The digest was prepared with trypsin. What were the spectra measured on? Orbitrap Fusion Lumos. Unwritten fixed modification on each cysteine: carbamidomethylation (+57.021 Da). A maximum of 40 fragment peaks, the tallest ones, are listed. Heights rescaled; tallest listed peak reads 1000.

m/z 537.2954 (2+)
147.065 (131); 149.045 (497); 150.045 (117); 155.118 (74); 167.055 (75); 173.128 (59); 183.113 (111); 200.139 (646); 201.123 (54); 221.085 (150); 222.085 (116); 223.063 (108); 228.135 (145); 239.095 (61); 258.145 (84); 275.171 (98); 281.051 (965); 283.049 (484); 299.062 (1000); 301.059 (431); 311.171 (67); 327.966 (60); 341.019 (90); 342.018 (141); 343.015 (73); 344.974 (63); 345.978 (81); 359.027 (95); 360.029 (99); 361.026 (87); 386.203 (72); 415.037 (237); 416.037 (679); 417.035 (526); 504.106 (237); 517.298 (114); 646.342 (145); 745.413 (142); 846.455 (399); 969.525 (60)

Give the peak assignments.
275.171 -> y2 +QK, 517.298 -> y4 +LE, 646.342 -> y5 +E, 745.413 -> y6 +V, 846.455 -> y7 +T, 228.135 -> b2 +NL, 258.145 -> y2-NH3, 386.203 -> y3-H2O, 311.171 -> b3-H2O, 200.139 -> a2

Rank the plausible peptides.
1) NLTVELEQK (high, 99%)

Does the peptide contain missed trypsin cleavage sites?
It has none.

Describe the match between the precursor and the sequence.
The computed m/z is 537.2955; the error is therefore -0.2 ppm.

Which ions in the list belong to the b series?
b2.